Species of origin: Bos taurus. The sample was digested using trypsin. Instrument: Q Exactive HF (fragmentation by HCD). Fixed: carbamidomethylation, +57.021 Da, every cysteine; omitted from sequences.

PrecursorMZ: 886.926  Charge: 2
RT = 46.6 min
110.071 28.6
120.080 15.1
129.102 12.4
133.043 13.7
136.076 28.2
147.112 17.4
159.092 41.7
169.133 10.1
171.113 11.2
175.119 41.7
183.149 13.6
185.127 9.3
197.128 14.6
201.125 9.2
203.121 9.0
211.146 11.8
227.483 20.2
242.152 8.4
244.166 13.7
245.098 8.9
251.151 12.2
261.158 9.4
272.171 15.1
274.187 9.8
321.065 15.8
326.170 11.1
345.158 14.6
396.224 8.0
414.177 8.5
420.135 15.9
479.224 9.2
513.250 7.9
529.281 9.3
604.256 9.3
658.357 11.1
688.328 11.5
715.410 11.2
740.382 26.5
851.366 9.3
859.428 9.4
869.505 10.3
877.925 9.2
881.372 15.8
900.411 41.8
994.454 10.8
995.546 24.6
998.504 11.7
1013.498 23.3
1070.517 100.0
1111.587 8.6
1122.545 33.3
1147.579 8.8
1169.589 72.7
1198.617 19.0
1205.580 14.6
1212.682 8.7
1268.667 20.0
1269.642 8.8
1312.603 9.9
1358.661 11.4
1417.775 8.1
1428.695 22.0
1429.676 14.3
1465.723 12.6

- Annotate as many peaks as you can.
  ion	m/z
y10	1070.517
y11	1169.589
y8	900.411
immonium W	159.092
y1	175.119
y7	740.382
y9	1013.498
y13	1428.695
y12	1268.667
internal CCV	420.135
internal CC	321.065
b3	345.158
immonium C(cam)	133.043
internal GL	171.113
y4	529.281
b2	185.127
b5	604.256
p-H2O++	877.925

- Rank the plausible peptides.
  LACCVVGLCGPGPWAR
Confidence in the match: near certain, 99%
Likely also present: FAPVCSICENPIIPR (2+, m/z 886.94): y2 272.171, y8 998.504, y9 1111.587, y10 1198.617, y11 1358.661